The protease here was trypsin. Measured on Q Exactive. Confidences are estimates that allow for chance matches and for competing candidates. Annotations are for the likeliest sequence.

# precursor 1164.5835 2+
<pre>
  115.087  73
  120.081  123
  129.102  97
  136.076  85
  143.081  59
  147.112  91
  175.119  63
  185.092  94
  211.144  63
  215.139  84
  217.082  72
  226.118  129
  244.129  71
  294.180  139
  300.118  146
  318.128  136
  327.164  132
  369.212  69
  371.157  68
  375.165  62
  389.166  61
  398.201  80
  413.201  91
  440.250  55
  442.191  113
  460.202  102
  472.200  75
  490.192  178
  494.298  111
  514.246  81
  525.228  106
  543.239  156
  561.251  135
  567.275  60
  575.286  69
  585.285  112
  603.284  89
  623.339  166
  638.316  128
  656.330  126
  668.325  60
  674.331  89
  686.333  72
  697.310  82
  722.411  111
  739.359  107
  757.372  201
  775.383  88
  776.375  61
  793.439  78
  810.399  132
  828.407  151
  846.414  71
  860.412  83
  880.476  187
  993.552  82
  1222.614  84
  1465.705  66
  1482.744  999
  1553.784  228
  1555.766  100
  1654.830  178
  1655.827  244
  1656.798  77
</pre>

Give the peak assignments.
147.11: y1 +K
294.18: y2 +F
494.30: y4 +SL
623.34: y5 +E
722.41: y6 +V
793.44: y7 +A
880.48: y8 +S
993.55: y9 +I
1222.61: y11 +ND
1482.74: y13 +PY
1553.78: y14 +A
1654.83: y15 +T
143.08: b2 +AA
244.13: b3 +T
460.20: b5 +TD
561.25: b6 +T
674.33: b7 +L
775.38: b8 +T
846.41: b9 +A
129.10: y1-18
1465.71: y13-17
226.12: b3-18
327.16: b4-18
442.19: b5-18
543.24: b6-18
656.33: b7-18
757.37: b8-18
828.41: b9-18
115.09: a2
215.14: int TL
217.08: int TD
300.12: int TTD-18
318.13: int TTD
375.17: int PYN
389.17: int ATTD
490.19: int PYND
120.08: Imm-F
136.08: Imm-Y
1655.83: y15 isotope

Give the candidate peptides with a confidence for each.
AATTDTLTAPYNDISAVESLFK (99%)

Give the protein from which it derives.
glutamate-1-semialdehyde 2,1-aminomutase (LOC104237424, A0A1U7XTS3, Nicotiana sylvestris), residues 224 to 245.

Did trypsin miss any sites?
Zero.